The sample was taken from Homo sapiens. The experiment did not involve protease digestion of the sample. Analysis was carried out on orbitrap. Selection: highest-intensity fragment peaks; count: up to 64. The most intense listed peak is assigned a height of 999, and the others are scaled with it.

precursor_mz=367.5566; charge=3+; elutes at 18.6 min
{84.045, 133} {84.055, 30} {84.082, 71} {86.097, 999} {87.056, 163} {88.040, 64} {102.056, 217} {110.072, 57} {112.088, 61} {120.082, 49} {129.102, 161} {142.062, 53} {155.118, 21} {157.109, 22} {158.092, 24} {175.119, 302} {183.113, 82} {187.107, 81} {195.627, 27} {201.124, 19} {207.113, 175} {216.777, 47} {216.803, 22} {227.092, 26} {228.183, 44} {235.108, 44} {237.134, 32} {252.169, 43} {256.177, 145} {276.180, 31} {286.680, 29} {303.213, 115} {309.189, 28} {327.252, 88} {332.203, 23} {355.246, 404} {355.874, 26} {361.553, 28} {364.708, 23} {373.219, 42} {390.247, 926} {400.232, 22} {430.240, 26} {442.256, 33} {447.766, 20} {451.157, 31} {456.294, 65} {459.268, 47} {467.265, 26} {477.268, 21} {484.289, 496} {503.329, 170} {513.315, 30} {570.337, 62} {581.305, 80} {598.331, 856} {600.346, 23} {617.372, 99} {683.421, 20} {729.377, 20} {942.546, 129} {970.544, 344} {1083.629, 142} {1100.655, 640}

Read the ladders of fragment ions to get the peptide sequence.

With a charge of 3+, the precursor at m/z 367.5566 amounts to 1099.648 Da as a neutral molecule.

From a start of water plus a proton (19.018), the y ions read from the C-terminal end:
y1 175.119: +156.101 = R
y2 303.213: +128.094 = K
y3 390.247: +87.034 = S
y4 503.329: +113.082 = L/I
y5 617.372: +114.043 = N
What is left from the last y ion to MH+: 483.28 = a stretch of undetermined residues

b ladder (N-terminus first), start = proton (1.007):
b2 256.177: +255.170 = perhaps R + V (order unknown)
b3 355.246: +99.069 = V
b4 484.289: +129.043 = E
b5 598.331: +114.042 = N

The steps fix (255.170 Da)VENLSKR, where a mass stands for residues that they leave open. Read L as L or I.

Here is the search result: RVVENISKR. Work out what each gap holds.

RV weighs 255.170, for the gap of 255.170.
Peptide mass: 1099.646 Da (calculated).

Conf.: 99%
Peak assignments:
* 175.119 = y1
* 303.213 = y2
* 390.247 = y3
* 195.627 = y3^2
* 503.329 = y4
* 252.169 = y4^2
* 617.372 = y5
* 309.189 = y5^2
* 256.177 = b2
* 355.246 = b3
* 484.289 = b4
* 598.331 = b5
* 157.109 = y1-H2O
* 158.092 = y1-NH3
* 373.219 = y3-NH3
* 600.346 = y5-NH3
* 364.708 = y6-H2O^2
* 467.265 = b4-NH3
* 581.305 = b5-NH3
* 228.183 = a2
* 327.252 = a3
* 456.294 = a4
* 570.337 = a5
* 361.553 = parent-H2O^3
* 1100.655 = parent
* 183.113 = internal IS-H2O
* 201.124 = internal IS
* 84.045 = Imm-E-H2O
* 84.082 = Imm-K-NH3
* 86.097 = Imm-L/I
* 87.056 = Imm-N
* 102.056 = Imm-E
* 112.088 = Imm-R-NH3